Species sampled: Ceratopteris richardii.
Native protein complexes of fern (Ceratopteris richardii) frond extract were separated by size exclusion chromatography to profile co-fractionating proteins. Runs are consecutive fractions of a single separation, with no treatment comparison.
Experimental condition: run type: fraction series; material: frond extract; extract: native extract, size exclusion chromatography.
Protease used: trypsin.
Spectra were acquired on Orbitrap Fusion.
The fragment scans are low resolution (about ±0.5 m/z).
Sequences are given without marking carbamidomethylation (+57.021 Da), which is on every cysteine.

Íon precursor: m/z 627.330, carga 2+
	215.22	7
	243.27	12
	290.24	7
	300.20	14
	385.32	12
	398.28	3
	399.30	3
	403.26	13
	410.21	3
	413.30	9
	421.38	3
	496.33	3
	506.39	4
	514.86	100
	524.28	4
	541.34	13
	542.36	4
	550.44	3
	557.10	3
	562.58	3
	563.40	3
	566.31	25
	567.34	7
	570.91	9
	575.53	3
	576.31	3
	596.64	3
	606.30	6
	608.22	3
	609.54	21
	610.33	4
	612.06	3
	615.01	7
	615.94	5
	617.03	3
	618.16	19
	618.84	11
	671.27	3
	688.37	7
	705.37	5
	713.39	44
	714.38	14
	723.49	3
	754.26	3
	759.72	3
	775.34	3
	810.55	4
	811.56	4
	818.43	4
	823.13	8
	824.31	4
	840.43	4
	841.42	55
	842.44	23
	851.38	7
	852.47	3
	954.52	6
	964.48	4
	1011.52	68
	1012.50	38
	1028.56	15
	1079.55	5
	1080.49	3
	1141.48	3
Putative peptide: LEGLQFYLDR (high)
Chemical formula: C58H88N14O17 | Monoisotopic mass: 1252.6452 Da | Cleavages seen: 9 of 9 | Neutral mass: 1252.645 Da | Order taken from the database: none
Interpreted peaks:
ion	m/z
a2	215.22
b2	243.27
y2	290.24
b3	300.20
a4 or y3-H2O	385.32
y3	403.26
b4	413.30
y6²⁺	421.38
y8²⁺	506.39
b5-NH3	524.28
b5	541.34
b5 iso1	542.36
y4	566.31
y4 iso1	567.34
y9²⁺	570.91
parent-H2O²⁺	618.16
b6-NH3	671.27
b6	688.37
y5	713.39
y5 iso1	714.38
y6	841.42
y6 iso1	842.44
b7	851.38
b7 iso1	852.47
y7	954.52
b8	964.48
y8	1011.52
y8 iso1	1012.50
b9	1079.55
b9 iso1	1080.49